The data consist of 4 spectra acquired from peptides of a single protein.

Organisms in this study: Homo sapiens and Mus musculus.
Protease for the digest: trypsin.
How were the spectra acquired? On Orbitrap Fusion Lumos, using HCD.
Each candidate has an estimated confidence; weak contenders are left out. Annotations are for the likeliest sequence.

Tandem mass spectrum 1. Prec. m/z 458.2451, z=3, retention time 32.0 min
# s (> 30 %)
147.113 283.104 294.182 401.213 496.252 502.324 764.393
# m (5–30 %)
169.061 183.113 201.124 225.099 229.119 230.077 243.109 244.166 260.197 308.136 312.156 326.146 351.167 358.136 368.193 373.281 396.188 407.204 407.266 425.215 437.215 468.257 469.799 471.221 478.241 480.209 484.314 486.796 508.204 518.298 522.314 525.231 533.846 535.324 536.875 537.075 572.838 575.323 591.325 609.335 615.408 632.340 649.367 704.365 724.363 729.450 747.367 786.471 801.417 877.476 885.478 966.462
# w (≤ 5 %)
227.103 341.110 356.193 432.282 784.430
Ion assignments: y1 +K = 147.113, y2 +F = 294.182, y3 +I = 407.266, y4 +Q = 535.324, y5 +N = 649.367, y6 +D = 764.393, y7 +I = 877.476, b2 +SH = 225.099, b3 +T = 326.146, b4 +V = 425.215, b5 +A = 496.252, b6 +I = 609.335, b7 +D = 724.363, b9 +NQ = 966.462, y4-NH3 = 518.298, y5-NH3 = 632.340, y6-NH3 = 747.367, b3-H2O = 308.136, b4-H2O = 407.204, b5-H2O = 478.241, b6-H2O = 591.325, a5 = 468.257, int. TV-H2O = 183.113, int. TV = 201.124, int. ID = 229.119, int. DN = 230.077, int. NQ = 243.109, int. NQI = 356.193, int. DNQ = 358.136, int. IDNQ = 471.221
Top candidate: SHTVAIDNQIFK, very strong, 99%

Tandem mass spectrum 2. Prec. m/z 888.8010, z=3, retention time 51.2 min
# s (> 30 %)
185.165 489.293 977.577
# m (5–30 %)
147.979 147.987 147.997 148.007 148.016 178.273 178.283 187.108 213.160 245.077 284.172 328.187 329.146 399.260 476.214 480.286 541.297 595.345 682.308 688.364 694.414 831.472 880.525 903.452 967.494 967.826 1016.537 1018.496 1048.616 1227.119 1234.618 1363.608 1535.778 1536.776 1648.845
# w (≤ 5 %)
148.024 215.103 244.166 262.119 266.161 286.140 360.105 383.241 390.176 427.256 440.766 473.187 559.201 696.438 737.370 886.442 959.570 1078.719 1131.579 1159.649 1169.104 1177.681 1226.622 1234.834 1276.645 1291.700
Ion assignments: y2 +HK = 284.172, y3 +V = 383.241, y6 +SLL = 696.438, y8 +PS = 880.525, y8++ = 440.766, y9 +P = 977.577, y9++ = 489.293, y10 +A = 1048.616, y12 +DQ = 1291.700, y14 +DE = 1535.778, y15 +L = 1648.845, y21++ = 1169.104, y22++ +D = 1226.622, b2 +IV = 213.160, b3 +D = 328.187, b4 +V = 427.256, b5 +N = 541.297, b6 +F = 688.364, b8 +QS = 903.452, b9 +L = 1016.537, y2-H2O = 266.161, y9-H2O = 959.570, y9-H2O++ = 480.286, y11-NH3 = 1159.649, a2 = 185.165, a4 = 399.260, int. VD-CO = 187.108, int. VD = 215.103, int. DE = 245.077, int. NF = 262.119, int. DVN = 329.146, int. DED = 360.105, int. NFQ = 390.176, int. LDED = 473.187, int. DVNF = 476.214, int. PPSSLL = 595.345, y22++ iso1 = 1227.119, y14 iso1 = 1536.776
Top candidate: IVDVNFQSLLDEDQAPPSSLLVHK, very strong, 99%

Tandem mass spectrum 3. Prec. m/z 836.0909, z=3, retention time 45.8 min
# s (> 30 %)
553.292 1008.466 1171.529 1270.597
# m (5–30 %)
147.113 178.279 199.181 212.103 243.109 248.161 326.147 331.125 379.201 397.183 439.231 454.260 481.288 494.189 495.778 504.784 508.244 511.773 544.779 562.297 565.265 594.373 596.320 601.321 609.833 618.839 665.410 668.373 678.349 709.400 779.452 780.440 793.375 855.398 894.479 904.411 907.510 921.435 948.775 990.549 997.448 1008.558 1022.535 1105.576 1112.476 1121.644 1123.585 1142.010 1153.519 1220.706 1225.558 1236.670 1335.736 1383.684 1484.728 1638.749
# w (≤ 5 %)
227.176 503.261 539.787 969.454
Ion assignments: y1 +K = 147.113, y2 +T = 248.161, y3 +M = 379.201, y4 +E = 508.244, y5 +G = 565.265, y6 +L = 678.349, y7 +D = 793.375, y8 +Q = 921.435, y9 +S = 1008.466, y10 +Y = 1171.529, y11 +V = 1270.597, y12 +L = 1383.684, y13 +T = 1484.728, b5 = 596.320, b6 +L = 709.400, b7 +A = 780.440, b8 +N = 894.479, b9 +Q = 1022.535, b9++ = 511.773, b10 +T = 1123.585, b10++ = 562.297, b11 +L = 1236.670, b11++ = 618.839, b12 +V = 1335.736, b12++ = 668.373, y8-NH3 = 904.411, y10-H2O = 1153.519, y15-NH3++ = 855.398, b8-NH3++ = 439.231, b9-NH3++ = 503.261, b10-H2O = 1105.576, b10-H2O++ = 553.292, b11-H2O++ = 609.833, int. LL-CO = 199.181, int. LL = 227.176, int. NQ = 243.109, int. SQD = 331.125, int. PRNL = 481.288, int. YSQD = 494.189, int. PRNLL = 594.373, int. PRNLLA = 665.410
Top candidate: DPRNLLANQTLVYSQDLGEMTK, very strong, 99%

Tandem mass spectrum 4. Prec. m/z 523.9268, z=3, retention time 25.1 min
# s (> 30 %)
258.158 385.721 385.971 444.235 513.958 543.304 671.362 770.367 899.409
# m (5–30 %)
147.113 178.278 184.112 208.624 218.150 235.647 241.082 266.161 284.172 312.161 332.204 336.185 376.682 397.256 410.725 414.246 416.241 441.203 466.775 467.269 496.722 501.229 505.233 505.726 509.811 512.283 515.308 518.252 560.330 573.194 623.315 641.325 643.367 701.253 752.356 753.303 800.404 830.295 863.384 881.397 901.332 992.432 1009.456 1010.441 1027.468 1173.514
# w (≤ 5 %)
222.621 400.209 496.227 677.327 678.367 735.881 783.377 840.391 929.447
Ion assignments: y1 +K = 147.113, y2 +H = 284.172, y3 +I = 397.256, y4 +D = 512.283, y5 +E = 641.325, y6 +E = 770.367, y7 +E = 899.409, y8 +Q = 1027.468, b2 +RT = 258.158, b3 +W = 444.235, b3++ = 222.621, b4 +V = 543.304, b5 +Q = 671.362, b5++ = 336.185, b6 +E = 800.404, b7 +E = 929.447, b9 +ED = 1173.514, y2-H2O = 266.161, y5-H2O = 623.315, y5-H2O++ = 312.161, y6-H2O = 752.356, y6-H2O++ = 376.682, y7-H2O = 881.397, y7-H2O++ = 441.203, y8-H2O = 1009.456, y8-NH3 = 1010.441, y8-H2O++ = 505.233, y8-NH3++ = 505.726, b6-NH3 = 783.377, a3 = 416.241, a4 = 515.308, a5 = 643.367, parent-NH3+++ = 518.252
Top candidate: RTWVQEEEDIHK, very strong, 99%

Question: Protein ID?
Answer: Outer kinetochore KNL1 complex subunit KNL1 (KNL1, Q8NG31, Homo sapiens).